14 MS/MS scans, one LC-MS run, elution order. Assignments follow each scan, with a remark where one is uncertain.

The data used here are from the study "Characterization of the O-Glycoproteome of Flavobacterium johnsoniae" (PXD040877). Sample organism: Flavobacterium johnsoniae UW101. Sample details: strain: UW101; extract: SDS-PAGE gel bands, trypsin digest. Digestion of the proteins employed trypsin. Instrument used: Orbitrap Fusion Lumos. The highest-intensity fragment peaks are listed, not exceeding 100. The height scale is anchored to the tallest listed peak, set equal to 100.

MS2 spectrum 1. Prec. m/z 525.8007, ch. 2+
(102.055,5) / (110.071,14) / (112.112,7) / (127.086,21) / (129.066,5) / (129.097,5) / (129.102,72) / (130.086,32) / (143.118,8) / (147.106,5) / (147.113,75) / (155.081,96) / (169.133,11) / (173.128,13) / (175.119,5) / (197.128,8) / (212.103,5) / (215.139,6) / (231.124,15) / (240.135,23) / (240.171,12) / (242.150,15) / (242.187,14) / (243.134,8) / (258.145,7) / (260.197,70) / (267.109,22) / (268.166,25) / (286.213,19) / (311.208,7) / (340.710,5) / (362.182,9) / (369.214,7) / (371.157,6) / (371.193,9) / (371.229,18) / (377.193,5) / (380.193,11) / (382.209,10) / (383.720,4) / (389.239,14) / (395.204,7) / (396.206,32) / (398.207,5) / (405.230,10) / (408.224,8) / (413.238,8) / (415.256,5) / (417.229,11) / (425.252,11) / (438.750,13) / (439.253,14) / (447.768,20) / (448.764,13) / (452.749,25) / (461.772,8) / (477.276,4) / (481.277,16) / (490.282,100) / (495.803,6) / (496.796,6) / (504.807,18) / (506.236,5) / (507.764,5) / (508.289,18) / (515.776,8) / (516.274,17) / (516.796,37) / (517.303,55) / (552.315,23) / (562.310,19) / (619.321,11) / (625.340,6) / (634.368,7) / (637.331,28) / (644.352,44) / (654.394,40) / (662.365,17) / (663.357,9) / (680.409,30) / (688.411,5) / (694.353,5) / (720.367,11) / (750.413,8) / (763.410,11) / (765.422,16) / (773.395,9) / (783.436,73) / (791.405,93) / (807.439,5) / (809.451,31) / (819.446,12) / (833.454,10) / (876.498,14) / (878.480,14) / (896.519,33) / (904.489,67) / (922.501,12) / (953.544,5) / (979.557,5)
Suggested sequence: no reliable match

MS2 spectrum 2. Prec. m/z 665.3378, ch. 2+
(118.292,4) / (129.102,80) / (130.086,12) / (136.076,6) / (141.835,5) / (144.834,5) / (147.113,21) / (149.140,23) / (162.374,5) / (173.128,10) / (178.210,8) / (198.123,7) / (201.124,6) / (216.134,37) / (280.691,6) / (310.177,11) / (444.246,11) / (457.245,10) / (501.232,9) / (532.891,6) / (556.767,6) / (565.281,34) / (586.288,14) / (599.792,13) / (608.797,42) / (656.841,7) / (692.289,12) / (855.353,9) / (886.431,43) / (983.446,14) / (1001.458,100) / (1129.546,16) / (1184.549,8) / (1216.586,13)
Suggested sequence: ISKN[Deamidated]GKDEFYK
ID confidence: 0.99
Formula: C60H92N14O20; Error: -0.1 ppm
Assigned peaks: 147.113 y1+, 310.177 y2+, 457.245 y3+, 586.288 y4+, 886.431 y7+, 1001.458 y8+, 501.232 y8++, 1129.546 y9+, 565.281 y9++, 1216.586 y10+, 608.797 y10++, 201.124 b2+, 444.246 b4+, 129.102 y1-H2O+, 130.086 y1-NH3+, 983.446 y8-H2O+, 556.767 y9-NH3++, 599.792 y10-H2O++, 173.128 a2+, 198.123 int(SK-H2O), 216.134 int(SK), 136.076 imm(Y)

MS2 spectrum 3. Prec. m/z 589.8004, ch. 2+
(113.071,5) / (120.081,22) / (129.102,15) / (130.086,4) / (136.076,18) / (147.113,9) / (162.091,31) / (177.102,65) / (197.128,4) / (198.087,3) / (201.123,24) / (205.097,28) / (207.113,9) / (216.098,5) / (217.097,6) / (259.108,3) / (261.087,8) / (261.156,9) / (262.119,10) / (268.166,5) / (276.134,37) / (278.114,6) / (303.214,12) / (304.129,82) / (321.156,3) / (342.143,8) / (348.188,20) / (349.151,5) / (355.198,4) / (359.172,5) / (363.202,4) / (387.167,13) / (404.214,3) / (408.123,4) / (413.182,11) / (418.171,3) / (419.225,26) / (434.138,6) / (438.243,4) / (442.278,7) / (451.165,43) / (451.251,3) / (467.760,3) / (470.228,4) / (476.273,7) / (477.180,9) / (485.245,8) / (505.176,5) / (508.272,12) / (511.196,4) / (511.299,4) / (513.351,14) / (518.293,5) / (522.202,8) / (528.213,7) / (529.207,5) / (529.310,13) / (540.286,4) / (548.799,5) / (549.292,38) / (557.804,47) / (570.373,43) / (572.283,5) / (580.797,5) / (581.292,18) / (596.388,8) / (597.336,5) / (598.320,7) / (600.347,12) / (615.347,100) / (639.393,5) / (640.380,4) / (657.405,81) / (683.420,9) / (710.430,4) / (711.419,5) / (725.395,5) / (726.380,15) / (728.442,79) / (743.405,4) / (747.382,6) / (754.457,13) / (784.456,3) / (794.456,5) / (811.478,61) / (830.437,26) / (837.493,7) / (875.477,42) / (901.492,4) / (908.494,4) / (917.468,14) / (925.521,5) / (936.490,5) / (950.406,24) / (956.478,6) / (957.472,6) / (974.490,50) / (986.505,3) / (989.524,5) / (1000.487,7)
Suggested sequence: [Delta:H(2)C(2)]-YNM[Oxidation]ASGPIRK
ID confidence: 0.70
Other candidates: another sequence or form, 0.30
Assigned peaks: 147.113 y1+, 303.214 y2+, 513.351 y4+, 570.373 y5+, 657.405 y6+, 728.442 y7+, 875.477 y8+, 438.243 y8++, 989.524 y9+, 304.129 b2+, 451.165 b3+, 522.202 b4+, 129.102 y1-H2O+, 130.086 y1-NH3+, 639.393 y6-H2O+, 640.380 y6-NH3+, 710.430 y7-H2O+, 711.419 y7-NH3+, 811.478 y8-CH4SO+, 925.521 y9-CH4SO+, 387.167 b3-CH4SO+, 434.138 b3-NH3+, 505.176 b4-NH3+, 162.091 a1+, 276.134 a2+, 557.804 precursor-CH4SO++, 580.797 precursor-H2O++, 581.292 precursor-NH3++, 198.087 int(ASG-H2O), 216.098 int(ASG), 268.166 int(GPI), 355.198 int(SGPI), 136.076 imm(Y)

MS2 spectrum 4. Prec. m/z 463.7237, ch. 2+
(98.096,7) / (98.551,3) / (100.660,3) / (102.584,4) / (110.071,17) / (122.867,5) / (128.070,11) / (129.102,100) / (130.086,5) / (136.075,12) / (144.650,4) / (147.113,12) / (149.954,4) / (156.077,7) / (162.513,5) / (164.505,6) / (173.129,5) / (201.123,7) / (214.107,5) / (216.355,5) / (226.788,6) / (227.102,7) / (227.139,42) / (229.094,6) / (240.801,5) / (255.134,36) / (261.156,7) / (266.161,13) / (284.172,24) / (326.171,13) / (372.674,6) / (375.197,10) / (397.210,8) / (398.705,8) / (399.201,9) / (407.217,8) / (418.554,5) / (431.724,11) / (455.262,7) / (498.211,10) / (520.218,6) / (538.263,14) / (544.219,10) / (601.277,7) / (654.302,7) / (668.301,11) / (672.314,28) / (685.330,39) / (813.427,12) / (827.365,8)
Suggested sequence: [Delta:H(2)C(2)]-VEAAMDHK
ID confidence: 0.85
Other candidates: another sequence or form, 0.15
Error: +0.1 ppm
Assigned peaks: 147.113 y1+, 284.172 y2+, 399.201 y3+, 601.277 y5+, 672.314 y6+, 255.134 b2+, 326.171 b3+, 397.210 b4+, 129.102 y1-H2O+, 130.086 y1-NH3+, 266.161 y2-H2O+, 654.302 y6-H2O+, 98.096 a1+, 227.139 a2+, 110.071 imm(H)

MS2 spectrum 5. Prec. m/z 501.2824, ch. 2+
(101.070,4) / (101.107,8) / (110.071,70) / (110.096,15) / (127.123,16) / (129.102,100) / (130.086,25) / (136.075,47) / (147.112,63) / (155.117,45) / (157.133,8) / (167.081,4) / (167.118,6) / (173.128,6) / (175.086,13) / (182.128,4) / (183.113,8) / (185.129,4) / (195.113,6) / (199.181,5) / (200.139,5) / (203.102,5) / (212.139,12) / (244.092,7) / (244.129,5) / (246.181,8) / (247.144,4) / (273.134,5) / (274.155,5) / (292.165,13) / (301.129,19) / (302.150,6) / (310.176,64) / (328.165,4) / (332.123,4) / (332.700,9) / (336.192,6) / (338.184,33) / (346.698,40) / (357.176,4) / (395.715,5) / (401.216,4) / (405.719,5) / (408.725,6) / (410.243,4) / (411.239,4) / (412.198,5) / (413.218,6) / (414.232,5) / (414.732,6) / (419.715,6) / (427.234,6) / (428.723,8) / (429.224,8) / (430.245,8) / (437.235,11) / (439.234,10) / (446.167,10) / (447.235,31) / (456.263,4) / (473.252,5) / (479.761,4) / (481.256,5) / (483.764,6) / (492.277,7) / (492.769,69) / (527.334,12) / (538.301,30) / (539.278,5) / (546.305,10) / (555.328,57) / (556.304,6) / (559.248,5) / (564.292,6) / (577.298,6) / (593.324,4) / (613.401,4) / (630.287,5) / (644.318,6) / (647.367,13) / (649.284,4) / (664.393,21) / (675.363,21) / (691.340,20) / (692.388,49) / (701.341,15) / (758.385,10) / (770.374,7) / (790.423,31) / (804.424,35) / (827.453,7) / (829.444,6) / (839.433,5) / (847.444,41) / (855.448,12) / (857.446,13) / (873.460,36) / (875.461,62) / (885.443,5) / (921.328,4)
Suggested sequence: [Delta:H(2)C(2)]-KGPFVHYK
ID confidence: 0.85
Other candidates: another sequence or form, 0.15
Error: +0.8 ppm
Assigned peaks: 147.112 y1+, 310.176 y2+, 447.235 y3+, 546.305 y4+, 790.423 y6+, 395.715 y6++, 847.444 y7+, 155.117 b1+, 212.139 b2+, 456.263 b4+, 555.328 b5+, 692.388 b6+, 346.698 b6++, 855.448 b7+, 129.102 y1-H2O+, 130.086 y1-NH3+, 429.224 y3-H2O+, 195.113 b2-NH3+, 292.165 b3-NH3+, 439.234 b4-NH3+, 538.301 b5-NH3+, 675.363 b6-NH3+, 338.184 b6-NH3++, 419.715 b7-NH3++, 127.123 a1+, 527.334 a5+, 664.393 a6+, 827.453 a7+, 492.277 precursor-H2O++, 492.769 precursor-NH3++, 247.144 int(FV), 273.134 int(HY-CO), 301.129 int(HY), 302.150 int(GPF), 401.216 int(GPFV), 481.256 int(PFVH), 644.318 int(PFVHY), 101.107 imm(K), 110.071 imm(H), 136.075 imm(Y)

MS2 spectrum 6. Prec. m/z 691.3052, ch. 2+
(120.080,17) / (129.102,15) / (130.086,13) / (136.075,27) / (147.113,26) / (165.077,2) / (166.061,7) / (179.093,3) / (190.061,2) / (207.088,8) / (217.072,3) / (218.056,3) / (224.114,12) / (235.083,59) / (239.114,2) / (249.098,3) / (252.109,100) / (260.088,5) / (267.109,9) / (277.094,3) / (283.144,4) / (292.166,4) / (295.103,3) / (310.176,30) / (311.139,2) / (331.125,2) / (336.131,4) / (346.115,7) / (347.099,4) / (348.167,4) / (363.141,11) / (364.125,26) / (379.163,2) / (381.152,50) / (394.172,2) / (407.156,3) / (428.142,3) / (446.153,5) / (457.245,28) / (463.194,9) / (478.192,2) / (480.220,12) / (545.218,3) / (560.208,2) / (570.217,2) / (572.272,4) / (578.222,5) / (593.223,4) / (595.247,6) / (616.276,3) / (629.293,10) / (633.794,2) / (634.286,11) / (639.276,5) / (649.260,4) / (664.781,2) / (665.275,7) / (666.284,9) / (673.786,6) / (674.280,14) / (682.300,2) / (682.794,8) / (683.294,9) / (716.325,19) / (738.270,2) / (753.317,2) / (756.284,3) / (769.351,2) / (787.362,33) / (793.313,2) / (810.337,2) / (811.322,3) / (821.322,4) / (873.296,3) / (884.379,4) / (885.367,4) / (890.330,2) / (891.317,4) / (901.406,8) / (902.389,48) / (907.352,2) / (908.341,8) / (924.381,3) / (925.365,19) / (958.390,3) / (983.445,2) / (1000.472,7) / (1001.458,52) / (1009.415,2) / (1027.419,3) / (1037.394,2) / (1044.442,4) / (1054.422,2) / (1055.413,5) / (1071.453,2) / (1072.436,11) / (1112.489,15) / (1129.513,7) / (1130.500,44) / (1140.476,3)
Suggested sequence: NHEVN[Deamidated]ASGDFYK
ID confidence: 0.99
Formula: C60H84N16O22; Error: +0.9 ppm
Assigned peaks: 147.113 y1+, 310.176 y2+, 457.245 y3+, 572.272 y4+, 629.293 y5+, 716.325 y6+, 787.362 y7+, 902.389 y8+, 1001.458 y9+, 1130.500 y10+, 634.286 y11++, 252.109 b2+, 381.152 b3+, 480.220 b4+, 595.247 b5+, 666.284 b6+, 753.317 b7+, 810.337 b8+, 925.365 b9+, 1072.436 b10+, 129.102 y1-H2O+, 130.086 y1-NH3+, 292.166 y2-H2O+, 769.351 y7-H2O+, 884.379 y8-H2O+, 885.367 y8-NH3+, 983.445 y9-H2O+, 1112.489 y10-H2O+, 235.083 b2-NH3+, 363.141 b3-H2O+, 364.125 b3-NH3+, 578.222 b5-NH3+, 649.260 b6-NH3+, 793.313 b8-NH3+, 907.352 b9-H2O+, 908.341 b9-NH3+, 1054.422 b10-H2O+, 1055.413 b10-NH3+, 224.114 a2+, 1044.442 a10+, 682.300 precursor-H2O++, 682.794 precursor-NH3++, 239.114 int(HE-CO), 249.098 int(HE-H2O), 260.088 int(SGD), 267.109 int(HE), 283.144 int(FY-CO), 311.139 int(FY), 331.125 int(N[Deamidated]ASG), 407.156 int(SGDF), 120.080 imm(F), 136.075 imm(Y), 683.294 precursor-NH3++ M+1

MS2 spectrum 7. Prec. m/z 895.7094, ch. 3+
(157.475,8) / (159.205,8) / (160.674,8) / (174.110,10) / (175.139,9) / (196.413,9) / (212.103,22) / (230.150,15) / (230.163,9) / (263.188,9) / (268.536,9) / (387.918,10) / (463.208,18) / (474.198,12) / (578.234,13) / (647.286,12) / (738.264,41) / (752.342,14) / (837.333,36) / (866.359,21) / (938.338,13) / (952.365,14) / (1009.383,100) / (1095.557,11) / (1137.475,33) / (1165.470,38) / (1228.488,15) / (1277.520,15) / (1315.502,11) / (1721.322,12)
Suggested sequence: KTPNFDQKDTDDDGVGDVC[Carbamidomethyl]DNC[Carbamidomethyl]R[Methyl]
ID confidence: 0.25
Other candidates: KTPNFDQKDTDDDGVGDVC[Carbamidomethyl]D[Methyl]NC[Carbamidomethyl]R, 0.10; another sequence or form, 0.65
Positional isomers that this scan does not fully resolve.
Assigned peaks (top candidate): 463.208 y3+, 578.234 y4+, 738.264 y5+, 837.333 y6+, 952.365 y7+, 1009.383 y8+, 1165.470 y10+, 1228.488 y21++, 230.150 b2+, 212.103 int(PN), 474.198 int(PNFD)

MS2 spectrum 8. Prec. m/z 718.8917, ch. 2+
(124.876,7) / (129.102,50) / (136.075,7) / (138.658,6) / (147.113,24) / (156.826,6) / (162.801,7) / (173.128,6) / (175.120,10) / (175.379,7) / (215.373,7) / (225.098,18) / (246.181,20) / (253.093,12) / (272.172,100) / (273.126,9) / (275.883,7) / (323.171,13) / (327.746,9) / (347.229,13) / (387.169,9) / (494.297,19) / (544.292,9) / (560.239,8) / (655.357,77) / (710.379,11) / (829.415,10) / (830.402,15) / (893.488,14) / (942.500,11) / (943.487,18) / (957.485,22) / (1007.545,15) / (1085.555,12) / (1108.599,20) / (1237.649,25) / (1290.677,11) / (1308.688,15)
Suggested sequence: KAQ[Deamidated]TTNNAIFTVK
ID confidence: 0.95
Formula: C63H105N17O21; Error: +1.2 ppm
Assigned peaks: 147.113 y1+, 246.181 y2+, 347.229 y3+, 494.297 y4+, 1007.545 y9+, 1108.599 y10+, 1237.649 y11+, 1308.688 y12+, 830.402 b8+, 943.487 b9+, 1290.677 b12+, 129.102 y1-H2O+, 710.379 precursor-NH3++

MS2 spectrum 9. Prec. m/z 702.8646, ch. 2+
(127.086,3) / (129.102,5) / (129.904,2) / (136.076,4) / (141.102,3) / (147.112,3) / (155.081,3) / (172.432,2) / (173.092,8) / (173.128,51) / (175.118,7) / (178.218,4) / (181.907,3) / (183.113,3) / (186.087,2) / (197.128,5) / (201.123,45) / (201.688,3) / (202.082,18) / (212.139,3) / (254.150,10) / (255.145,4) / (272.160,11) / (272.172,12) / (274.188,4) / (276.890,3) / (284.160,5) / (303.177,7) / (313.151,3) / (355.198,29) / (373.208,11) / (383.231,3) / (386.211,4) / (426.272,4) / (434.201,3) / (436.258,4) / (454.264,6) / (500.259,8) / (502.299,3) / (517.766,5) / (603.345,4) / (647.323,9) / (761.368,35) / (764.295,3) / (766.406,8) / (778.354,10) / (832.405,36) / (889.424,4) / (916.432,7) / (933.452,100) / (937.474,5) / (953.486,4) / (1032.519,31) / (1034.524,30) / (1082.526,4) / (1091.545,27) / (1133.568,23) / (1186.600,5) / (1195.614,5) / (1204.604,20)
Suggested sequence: SIATVTANFNNPR
ID confidence: 0.75
Other candidates: another sequence or form, 0.25
Assigned peaks: 175.118 y1+, 272.172 y2+, 386.211 y3+, 500.259 y4+, 647.323 y5+, 761.368 y6+, 832.405 y7+, 933.452 y8+, 1032.519 y9+, 1204.604 y11+, 201.123 b2+, 272.160 b3+, 373.208 b4+, 255.145 y2-NH3+, 916.432 y8-NH3+, 1186.600 y11-H2O+, 183.113 b2-H2O+, 254.150 b3-H2O+, 355.198 b4-H2O+, 454.264 b5-H2O+, 173.128 a2+, 155.081 int(AT-H2O), 173.092 int(AT), 186.087 int(AN), 434.201 int(TANF)

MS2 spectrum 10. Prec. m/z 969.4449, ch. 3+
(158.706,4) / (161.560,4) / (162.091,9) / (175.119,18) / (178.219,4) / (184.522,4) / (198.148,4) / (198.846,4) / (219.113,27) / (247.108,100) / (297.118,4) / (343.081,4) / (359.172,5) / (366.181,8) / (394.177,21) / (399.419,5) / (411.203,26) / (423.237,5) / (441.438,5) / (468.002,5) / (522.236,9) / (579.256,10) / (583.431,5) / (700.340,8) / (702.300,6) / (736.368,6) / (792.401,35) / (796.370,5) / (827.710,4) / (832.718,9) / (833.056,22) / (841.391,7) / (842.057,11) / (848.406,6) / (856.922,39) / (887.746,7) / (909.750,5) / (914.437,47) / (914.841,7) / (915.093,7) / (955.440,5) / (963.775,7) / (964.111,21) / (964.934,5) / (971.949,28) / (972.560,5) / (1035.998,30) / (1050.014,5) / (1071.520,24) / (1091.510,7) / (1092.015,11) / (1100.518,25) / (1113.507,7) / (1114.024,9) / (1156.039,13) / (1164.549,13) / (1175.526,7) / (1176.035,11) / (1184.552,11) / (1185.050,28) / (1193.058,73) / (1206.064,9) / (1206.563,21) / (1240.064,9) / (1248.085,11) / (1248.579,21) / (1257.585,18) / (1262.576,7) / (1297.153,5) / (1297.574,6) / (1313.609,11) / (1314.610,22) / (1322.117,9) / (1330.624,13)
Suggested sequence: [Delta:H(2)C(2)]-YGFQGQEKDDEIRGGEGNSINYTFR
ID confidence: 0.90
Error: -4.8 ppm
Assigned peaks: 175.119 y1+, 423.237 y3+, 700.340 y5+, 1071.520 y9+, 1257.585 y11+, 1314.610 y12+, 792.401 y14++, 856.922 y15++, 914.437 y16++, 971.949 y17++, 1035.998 y18++, 1100.518 y19++, 1164.549 y20++, 1193.058 y21++, 1330.624 y23++, 247.108 b2+, 394.177 b3+, 522.236 b4+, 579.256 b5+, 1297.574 y12-NH3+, 848.406 y15-NH3++, 1091.510 y19-H2O++, 1156.039 y20-NH3++, 1184.552 y21-NH3++, 1248.085 y22-H2O++, 1248.579 y22-NH3++, 1322.117 y23-NH3++, 162.091 a1+, 219.113 a2+, 366.181 a3+, 963.775 precursor-NH3+++, 964.111 precursor-NH3+++ M+1, 1092.015 y19-H2O++ M+1, 1185.050 y21-NH3++ M+1

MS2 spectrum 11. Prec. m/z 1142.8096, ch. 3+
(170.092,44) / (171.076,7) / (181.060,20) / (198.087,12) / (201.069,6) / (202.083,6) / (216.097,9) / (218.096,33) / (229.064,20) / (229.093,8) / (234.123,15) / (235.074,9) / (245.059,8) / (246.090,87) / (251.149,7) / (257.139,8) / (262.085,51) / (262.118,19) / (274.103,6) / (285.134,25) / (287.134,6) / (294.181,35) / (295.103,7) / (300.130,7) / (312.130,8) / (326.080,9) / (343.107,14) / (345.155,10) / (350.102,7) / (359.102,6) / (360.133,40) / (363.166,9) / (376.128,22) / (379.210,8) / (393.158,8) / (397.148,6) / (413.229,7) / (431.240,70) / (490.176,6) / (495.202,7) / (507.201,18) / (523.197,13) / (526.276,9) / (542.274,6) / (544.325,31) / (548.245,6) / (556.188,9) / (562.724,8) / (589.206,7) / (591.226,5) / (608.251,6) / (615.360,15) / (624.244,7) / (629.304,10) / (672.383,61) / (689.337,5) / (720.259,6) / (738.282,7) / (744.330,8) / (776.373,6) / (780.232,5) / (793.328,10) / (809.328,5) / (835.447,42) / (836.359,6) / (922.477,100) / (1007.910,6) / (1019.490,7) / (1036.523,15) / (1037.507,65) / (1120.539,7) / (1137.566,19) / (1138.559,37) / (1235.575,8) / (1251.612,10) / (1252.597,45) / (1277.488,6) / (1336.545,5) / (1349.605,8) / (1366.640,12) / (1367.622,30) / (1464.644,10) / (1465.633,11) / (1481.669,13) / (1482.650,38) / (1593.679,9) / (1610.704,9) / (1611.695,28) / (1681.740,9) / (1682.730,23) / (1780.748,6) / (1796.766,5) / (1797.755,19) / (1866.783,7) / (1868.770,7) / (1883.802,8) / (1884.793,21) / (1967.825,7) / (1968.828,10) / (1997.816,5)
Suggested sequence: NM[Oxidation]NFTNANNSSTVMSDAEDDN[Deamidated]TNSYGALHFK
ID confidence: 0.65
Other candidates: NMNFTNANNSSTVM[Oxidation]SDAEDDNTN[Deamidated]SYGALHFK, 0.20; NM[Oxidation]NFTNANNSSTVMSDAEDDNTN[Deamidated]SYGALHFK, 0.05
Positional isomers that this scan does not fully resolve.
Assigned peaks (top candidate): 294.181 y2+, 431.240 y3+, 544.325 y4+, 615.360 y5+, 672.383 y6+, 835.447 y7+, 922.477 y8+, 1036.523 y9+, 1137.566 y10+, 1252.597 y11+, 1367.622 y12+, 1482.650 y13+, 1611.695 y14+, 1682.730 y15+, 1797.755 y16+, 1884.793 y17+, 262.085 b2+, 376.128 b3+, 523.197 b4+, 624.244 b5+, 738.282 b6+, 809.328 b7+, 413.229 y3-H2O+, 1019.490 y9-NH3+, 1120.539 y10-NH3+, 1235.575 y11-NH3+, 1349.605 y12-H2O+, 1464.644 y13-H2O+, 1465.633 y13-NH3+, 1593.679 y14-H2O+, 1866.783 y17-H2O+, 1997.816 y18-H2O+, 1336.545 y25-NH3++, 198.087 b2-CH4SO+, 245.059 b2-NH3+, 312.130 b3-CH4SO+, 359.102 b3-NH3+, 495.202 a4+, 202.083 int(NS), 216.097 int(TN), 229.093 int(NN), 234.123 int(NF-CO), 251.149 int(LH), 257.139 int(HF-CO), 262.118 int(NF), 274.103 int(SDA), 285.134 int(HF), 287.134 int(TNA), 300.130 int(NAN), 345.155 int(NFT-H2O), 363.166 int(NFT), 379.210 int(GALH)

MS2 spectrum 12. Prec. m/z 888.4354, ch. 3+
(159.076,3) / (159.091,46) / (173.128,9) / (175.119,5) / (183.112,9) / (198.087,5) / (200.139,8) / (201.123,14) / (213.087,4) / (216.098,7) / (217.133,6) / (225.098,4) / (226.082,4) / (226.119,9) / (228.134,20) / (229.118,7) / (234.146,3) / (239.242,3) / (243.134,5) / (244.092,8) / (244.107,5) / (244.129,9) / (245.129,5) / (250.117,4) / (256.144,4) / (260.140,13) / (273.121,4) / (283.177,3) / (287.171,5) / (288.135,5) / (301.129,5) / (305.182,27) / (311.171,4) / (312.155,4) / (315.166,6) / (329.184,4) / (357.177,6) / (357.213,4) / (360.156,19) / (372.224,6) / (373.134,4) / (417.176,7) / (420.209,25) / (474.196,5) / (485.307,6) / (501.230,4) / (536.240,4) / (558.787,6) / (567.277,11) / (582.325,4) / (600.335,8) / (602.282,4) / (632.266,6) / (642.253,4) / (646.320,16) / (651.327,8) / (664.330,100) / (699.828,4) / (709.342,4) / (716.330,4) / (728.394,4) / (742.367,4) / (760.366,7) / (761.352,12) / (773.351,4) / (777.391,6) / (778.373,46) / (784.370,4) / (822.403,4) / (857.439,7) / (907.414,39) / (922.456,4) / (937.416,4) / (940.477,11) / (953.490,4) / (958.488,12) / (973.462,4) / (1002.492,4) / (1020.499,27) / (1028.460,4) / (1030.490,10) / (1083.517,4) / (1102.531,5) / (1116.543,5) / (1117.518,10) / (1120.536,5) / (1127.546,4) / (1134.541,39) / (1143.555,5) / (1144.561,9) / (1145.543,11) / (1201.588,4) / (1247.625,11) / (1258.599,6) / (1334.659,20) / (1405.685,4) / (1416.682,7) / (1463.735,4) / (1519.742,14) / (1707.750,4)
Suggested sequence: IDKKN[Deamidated]GAETWGGASLNLENPFDGTK
ID confidence: 0.85
Other candidates: another sequence or form, 0.15
Formula: C116H179N31O41; Error: -1.2 ppm
Assigned peaks: 305.182 y3+, 420.209 y4+, 567.277 y5+, 664.330 y6+, 778.373 y7+, 907.414 y8+, 1020.499 y9+, 1134.541 y10+, 1247.625 y11+, 1334.659 y12+, 1405.685 y13+, 1519.742 y15+, 760.366 y15++, 229.118 b2+, 357.213 b3+, 485.307 b4+, 600.335 b5+, 329.184 b6++, 728.394 b7+, 857.439 b8+, 958.488 b9+, 1144.561 b10+, 1201.588 b11+, 1258.599 b12+, 1416.682 b14+, 822.403 b16++, 287.171 y3-H2O+, 646.320 y6-H2O+, 761.352 y7-NH3+, 1002.492 y9-H2O+, 1117.518 y10-NH3+, 1145.543 y22-NH3++, 582.325 b5-H2O+, 940.477 b9-H2O+, 1127.546 b10-NH3+, 201.123 a2+, 159.076 int(AS), 198.087 int(GAS-H2O), 200.139 int(LN-CO), 216.098 int(GAS), 217.133 int(PF-CO), 226.082 int(EN-H2O), 228.134 int(LN), 243.134 int(LE), 244.092 int(EN), 244.107 int(WG), 244.129 int(DK), 245.129 int(PF), 260.140 int(TW-CO), 273.121 int(GGAS), 288.135 int(TW), 301.129 int(WGG), 315.166 int(SLN), 357.177 int(NLE), 360.156 int(PFD), 372.224 int(DKK), 373.134 int(N[Deamidated]GAE), 417.176 int(ETW), 474.196 int(ETWG), 159.091 imm(W)

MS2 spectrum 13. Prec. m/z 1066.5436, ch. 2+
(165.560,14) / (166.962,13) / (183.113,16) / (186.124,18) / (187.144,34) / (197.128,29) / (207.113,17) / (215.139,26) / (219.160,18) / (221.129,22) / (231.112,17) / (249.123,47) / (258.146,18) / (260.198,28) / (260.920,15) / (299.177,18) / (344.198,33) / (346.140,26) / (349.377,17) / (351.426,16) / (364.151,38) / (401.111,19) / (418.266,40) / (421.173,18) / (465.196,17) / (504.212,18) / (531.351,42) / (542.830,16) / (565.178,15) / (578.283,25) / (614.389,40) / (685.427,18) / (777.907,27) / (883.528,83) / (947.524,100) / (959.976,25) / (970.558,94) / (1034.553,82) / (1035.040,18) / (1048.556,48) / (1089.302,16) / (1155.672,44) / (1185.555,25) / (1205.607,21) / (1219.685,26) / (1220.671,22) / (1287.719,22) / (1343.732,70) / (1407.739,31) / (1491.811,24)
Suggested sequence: ITFTDFGMK[Carbamidomethyl]SPTAM[Oxidation]LGTIK
ID confidence: 0.70
Other candidates: another sequence or form, 0.30
Assigned peaks: 260.198 y2+, 418.266 y4+, 531.351 y5+, 947.524 y9+, 1034.553 y10+, 1407.739 y13+, 777.907 y14++, 215.139 b2+, 578.283 b5+, 1185.555 b10+, 614.389 y6-CH4SO+, 685.427 y7-CH4SO+, 883.528 y9-CH4SO+, 970.558 y10-CH4SO+, 1155.672 y11-CH4SO+, 1343.732 y13-CH4SO+, 197.128 b2-H2O+, 344.198 b3-H2O+, 187.144 a2+, 346.140 int(FTD-H2O), 364.151 int(FTD), 421.173 int(TDFG), 465.196 int(TFTD)

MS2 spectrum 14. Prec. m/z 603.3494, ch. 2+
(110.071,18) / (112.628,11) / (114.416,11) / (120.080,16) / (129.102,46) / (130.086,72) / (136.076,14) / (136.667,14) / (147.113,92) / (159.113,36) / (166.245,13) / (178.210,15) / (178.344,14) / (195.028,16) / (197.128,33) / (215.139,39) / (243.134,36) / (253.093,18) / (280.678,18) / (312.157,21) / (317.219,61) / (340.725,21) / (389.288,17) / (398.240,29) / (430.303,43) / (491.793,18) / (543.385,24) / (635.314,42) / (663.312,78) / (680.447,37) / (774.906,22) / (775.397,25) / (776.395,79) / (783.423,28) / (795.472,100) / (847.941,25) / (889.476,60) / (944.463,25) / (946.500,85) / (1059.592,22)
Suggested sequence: ELS[Dehydrated]VDHLLGIK
ID confidence: 0.80
Other candidates: another sequence or form, 0.20
Assigned peaks: 147.113 y1+, 317.219 y3+, 430.303 y4+, 543.385 y5+, 680.447 y6+, 340.725 y6++, 795.472 y7+, 398.240 y7++, 243.134 b2+, 312.157 b3+, 663.312 b6+, 776.395 b7+, 889.476 b8+, 946.500 b9+, 1059.592 b10+, 129.102 y1-H2O+, 130.086 y1-NH3+, 215.139 a2+, 635.314 a6+, 253.093 int(DH), 110.071 imm(H)